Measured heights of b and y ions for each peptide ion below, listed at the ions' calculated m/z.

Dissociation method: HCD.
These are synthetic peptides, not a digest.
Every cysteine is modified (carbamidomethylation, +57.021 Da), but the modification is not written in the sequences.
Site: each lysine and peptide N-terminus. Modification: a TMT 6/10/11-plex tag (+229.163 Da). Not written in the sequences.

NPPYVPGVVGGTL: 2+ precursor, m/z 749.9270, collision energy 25
[132.102,1] <y1>,[233.150,8] <y2>,[290.171,2] <y3>,[344.213,9] <b1>,[347.193,2] <y4>,[441.266,1] <b2>,
[446.261,10] <y5>,[699.404,31] <y8>,[701.382,10] <b4>,[798.472,2] <y9>,[800.450,100] <b5>,[954.525,10] <b7>,
[1053.593,27] <b8>,[1152.661,21] <b9>,[1155.641,1] <y12>,[1209.683,6] <b10>,[1266.704,4] <b11>

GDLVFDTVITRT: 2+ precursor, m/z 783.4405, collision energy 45
[120.066,1] <y1>,[276.167,12] <y2>,[287.192,9] <b1>,[377.214,6] <y3>,[402.219,100] <b2>,[403.224,8] <y7^2>,
[490.298,4] <y4>,[515.303,54] <b3>,[589.367,31] <y5>,[614.371,64] <b4>,[690.414,26] <y6>,[761.440,13] <b5>,
[805.441,2] <y7>,[876.466,46] <b6>,[952.510,3] <y8>,[977.514,12] <b7>,[1076.583,3] <b8>,[1164.662,4] <y10>

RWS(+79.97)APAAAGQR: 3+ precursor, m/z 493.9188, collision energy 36
[175.119,49] <y1>,[193.639,23] <b1^2>,[216.122,1] <y4^2>,[286.679,12] <b2^2>,[303.178,2] <y2>,[335.685,31] <y7^2>,
[360.199,16] <y3>,[370.178,15] <b3^2>,[386.271,17] <b1>,[431.236,29] <y4>,[489.742,8] <b6^2>,[502.273,45] <y5>,
[525.260,8] <b7^2>,[560.779,3] <b8^2>,[572.351,3] <b2>,[573.310,38] <y6>,[589.289,2] <b9^2>,[670.363,100] <y7>,
[741.400,23] <y8>

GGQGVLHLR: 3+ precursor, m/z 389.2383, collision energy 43
[175.119,100] <y1>,[213.135,53] <y3^2>,[269.677,4] <y4^2>,[287.192,23] <b1>,[288.203,62] <y2>,[344.213,75] <b2>,
[425.262,51] <y3>,[472.272,70] <b3>,[529.293,87] <b4>,[538.346,33] <y4>,[628.362,7] <b5>,[637.414,2] <y5>,
[694.436,3] <y6>

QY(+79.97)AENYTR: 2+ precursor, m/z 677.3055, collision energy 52
[175.119,100] <y1>,[276.167,16] <y2>,[358.229,96] <b1>,[439.230,9] <y3>,[553.273,15] <y4>,[601.258,52] <b2>,
[672.296,22] <b3>,[753.353,4] <y6>,[801.338,15] <b4>,[915.381,5] <b5>

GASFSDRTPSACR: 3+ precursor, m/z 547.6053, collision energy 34
[120.081,27] <F immonium>,[175.119,47] <y1>,[287.192,9] <b1>,[295.639,17] <y5^2>,[335.150,6] <y2>,[346.163,2] <y6^2>,
[358.229,16] <b2>,[406.187,10] <y3>,[424.214,60] <y7^2>,[445.261,49] <b3>,[475.748,29] <b7^2>,[481.727,3] <y8^2>,
[493.219,25] <y4>,[525.243,2] <y9^2>,[526.272,11] <b8^2>,[590.271,100] <y5>,[592.329,31] <b4>,[598.777,3] <y10^2>,
[618.315,26] <b10^2>,[642.294,6] <y11^2>,[653.833,18] <b11^2>,[677.812,5] <y12^2>,[679.361,17] <b5>,[691.319,34] <y6>,
[733.848,19] <b12^2>,[794.388,47] <b6>,[847.420,2] <y7>,[1049.479,1] <y9>,[1283.580,2] <y11>

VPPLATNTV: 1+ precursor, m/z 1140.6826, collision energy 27
[329.239,15] <b1>,[426.291,3] <b2>,[636.428,5] <b4>,[707.465,7] <b5>,[715.398,2] <y7>,[808.513,3] <b6>,
[812.451,100] <y8>,[922.556,3] <b7>,[1023.604,3] <b8>

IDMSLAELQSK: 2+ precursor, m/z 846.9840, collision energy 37
[343.254,32] <b1>,[376.276,32] <y1>,[458.281,100] <b2>,[463.308,49] <y2>,[589.322,28] <b3>,[591.366,35] <y3>,
[676.354,46] <b4>,[704.450,38] <y4>,[789.438,38] <b5>,[833.493,25] <y5>,[860.475,37] <b6>,[904.530,34] <y6>,
[989.518,60] <b7>,[1017.614,14] <y7>,[1102.602,24] <b8>,[1104.646,17] <y8>,[1230.660,16] <b9>,[1235.687,25] <y9>,
[1317.692,5] <b10>,[1350.714,23] <y10>

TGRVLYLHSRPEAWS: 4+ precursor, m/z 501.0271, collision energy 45
[106.050,74] <y1>,[272.674,61] <b3^2>,[292.129,4] <y2>,[322.208,8] <b4^2>,[331.218,13] <b1>,[378.750,27] <b5^2>,
[388.239,13] <b2>,[390.571,7] <b8^3>,[419.582,3] <b9^3>,[460.282,64] <b6^2>,[471.616,21] <b10^3>,[503.967,17] <b11^3>,
[516.824,48] <b7^2>,[544.340,6] <b3>,[546.981,100] <b12^3>,[570.660,6] <b13^3>,[585.353,32] <b8^2>,[628.869,24] <b9^2>,
[643.409,5] <b4>,[756.493,5] <b5>,[832.395,4] <y7>,[919.556,11] <b6>,[1032.640,10] <b7>

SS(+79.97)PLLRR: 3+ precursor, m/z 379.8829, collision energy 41
[166.114,2] <y2^2>,[175.119,100] <y1>,[222.656,6] <y3^2>,[279.198,3] <y4^2>,[317.202,19] <b1>,[327.724,25] <y5^2>,
[331.220,4] <y2>,[444.304,8] <y3>,[484.201,1] <b2>,[557.388,5] <y4>

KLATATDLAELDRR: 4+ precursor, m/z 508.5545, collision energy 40
[166.114,58] <y2^2>,[175.119,57] <y1>,[223.627,2] <y3^2>,[280.169,14] <y4^2>,[294.218,2] <b1^2>,[331.220,13] <y2>,
[344.690,3] <y5^2>,[350.760,2] <b2^2>,[380.209,6] <y6^2>,[386.278,10] <b3^2>,[436.751,30] <y7^2>,[436.802,17] <b4^2>,
[446.247,2] <y3>,[472.321,14] <b5^2>,[494.265,1] <y8^2>,[522.845,10] <b6^2>,[559.331,3] <y4>,[580.358,100] <b7^2>,
[619.700,4] <b13^3>,[630.831,2] <y11^2>,[636.900,13] <b8^2>,[666.349,1] <y12^2>,[672.419,12] <b9^2>,[688.374,3] <y5>,
[736.940,4] <b10^2>,[759.411,2] <y6>,[850.995,4] <b12^2>

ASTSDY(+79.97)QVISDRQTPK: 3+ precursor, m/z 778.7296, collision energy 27
[301.207,19] <b1>,[376.276,8] <y1>,[388.239,8] <b2>,[429.772,100] <y5^2>,[473.328,34] <y2>,[487.285,7] <y6^2>,
[489.287,9] <b3>,[530.801,51] <y7^2>,[574.376,7] <y3>,[587.343,20] <y8^2>,[691.346,36] <b5>,[816.877,17] <b12^2>,
[822.421,42] <y11^2>,[880.906,14] <b13^2>,[923.451,21] <y13^2>,[931.430,8] <b14^2>,[973.975,6] <y14^2>,[1017.491,12] <y15^2>,
[1161.503,10] <b8>,[1476.646,11] <b11>